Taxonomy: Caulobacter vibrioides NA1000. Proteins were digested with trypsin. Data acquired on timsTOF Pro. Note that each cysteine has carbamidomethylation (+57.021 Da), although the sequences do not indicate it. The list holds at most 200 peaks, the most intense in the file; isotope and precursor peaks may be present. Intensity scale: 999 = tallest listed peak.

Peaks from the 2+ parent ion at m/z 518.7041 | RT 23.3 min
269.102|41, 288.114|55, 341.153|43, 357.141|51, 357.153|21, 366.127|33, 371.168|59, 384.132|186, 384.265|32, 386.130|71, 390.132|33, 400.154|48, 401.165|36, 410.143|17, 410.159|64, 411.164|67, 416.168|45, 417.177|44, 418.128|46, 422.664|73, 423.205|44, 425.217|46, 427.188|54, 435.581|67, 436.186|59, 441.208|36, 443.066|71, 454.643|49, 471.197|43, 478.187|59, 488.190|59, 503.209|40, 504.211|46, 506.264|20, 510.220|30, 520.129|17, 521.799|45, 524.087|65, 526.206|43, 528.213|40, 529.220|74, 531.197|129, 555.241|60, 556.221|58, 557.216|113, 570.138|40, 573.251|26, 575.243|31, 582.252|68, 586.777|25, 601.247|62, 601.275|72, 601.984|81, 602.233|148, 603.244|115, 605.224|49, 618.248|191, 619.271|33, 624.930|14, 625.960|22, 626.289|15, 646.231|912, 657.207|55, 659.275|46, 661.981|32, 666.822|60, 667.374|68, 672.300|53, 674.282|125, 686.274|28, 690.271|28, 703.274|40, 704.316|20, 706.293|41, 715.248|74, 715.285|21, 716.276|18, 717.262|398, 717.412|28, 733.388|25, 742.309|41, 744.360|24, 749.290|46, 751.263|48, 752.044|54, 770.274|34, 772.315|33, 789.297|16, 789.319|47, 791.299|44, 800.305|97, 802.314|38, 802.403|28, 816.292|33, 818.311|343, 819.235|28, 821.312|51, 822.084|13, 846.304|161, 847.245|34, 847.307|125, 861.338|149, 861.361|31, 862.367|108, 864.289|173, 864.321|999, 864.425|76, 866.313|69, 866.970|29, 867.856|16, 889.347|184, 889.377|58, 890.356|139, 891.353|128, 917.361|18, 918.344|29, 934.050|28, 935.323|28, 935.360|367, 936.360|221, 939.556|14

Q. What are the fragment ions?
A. 618.248 y5; 749.290 y6; 864.321 y7; 935.360 y8; 288.114 b3; 556.221 b5; 703.274 b6; 818.311 b7; 889.347 b8; 846.304 y7-H2O; 800.305 b7-H2O; 384.132 DMH internal; 471.197 HFDA internal; 531.197 DMHF internal; 847.307 y7-H2O isotope; 890.356 b8 isotope; 891.353 b8 2nd isotope; 936.360 y8 isotope

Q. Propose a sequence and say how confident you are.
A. TADMHFDAE
Probability correct: 99%
Alternatives: none in contention

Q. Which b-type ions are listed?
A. b3, b5, b6, b7 and b8.